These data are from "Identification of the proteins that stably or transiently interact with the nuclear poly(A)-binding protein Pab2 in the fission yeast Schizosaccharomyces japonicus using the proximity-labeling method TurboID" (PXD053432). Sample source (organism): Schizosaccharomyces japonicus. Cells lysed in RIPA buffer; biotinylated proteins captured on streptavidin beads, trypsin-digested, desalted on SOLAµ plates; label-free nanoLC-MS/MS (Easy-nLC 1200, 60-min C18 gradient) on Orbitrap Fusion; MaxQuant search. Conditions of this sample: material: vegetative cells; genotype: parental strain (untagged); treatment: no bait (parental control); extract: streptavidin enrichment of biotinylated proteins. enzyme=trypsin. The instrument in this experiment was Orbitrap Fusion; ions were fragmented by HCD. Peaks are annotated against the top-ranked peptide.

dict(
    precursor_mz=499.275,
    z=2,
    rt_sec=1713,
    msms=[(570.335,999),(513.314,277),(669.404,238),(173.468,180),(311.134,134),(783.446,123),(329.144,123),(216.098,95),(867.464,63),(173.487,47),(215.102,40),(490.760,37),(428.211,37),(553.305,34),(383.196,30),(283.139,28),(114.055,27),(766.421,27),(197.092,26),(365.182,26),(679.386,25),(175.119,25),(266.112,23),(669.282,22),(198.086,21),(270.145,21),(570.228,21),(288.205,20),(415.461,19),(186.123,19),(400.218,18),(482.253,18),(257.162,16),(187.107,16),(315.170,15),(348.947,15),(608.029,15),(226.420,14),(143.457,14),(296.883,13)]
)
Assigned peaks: 175.119 y1 +R | 288.205 y2 +I | 513.314 y4 +PQ | 257.162 y4^2 | 570.335 y5 +G | 669.404 y6 +V | 783.446 y7 +N | 114.055 b1 +(ac)-A | 215.102 b2 +T | 329.144 b3 +N | 428.211 b4 +V | 553.305 y5-NH3 | 766.421 y7-NH3 | 867.464 y8-NH3 | 197.092 b2-H2O | 311.134 b3-H2O | 187.107 a2 | 400.218 a4 | 490.760 precursor-NH3^2 | 198.086 int TN-H2O | 216.098 int TN | 283.139 int GPQ
Top candidate: (ac)-ATNVGPQIR [very high]
PTMs: acetylation on the N-terminus | Elemental formula: C42H72N14O14 | Calculated mass: 996.5352 Da | Intensity explained: 82% | Bonds covered: 7 of 8 | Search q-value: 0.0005 | Neutral mass: 996.535 Da | Stretches of unproven order: P6-Q7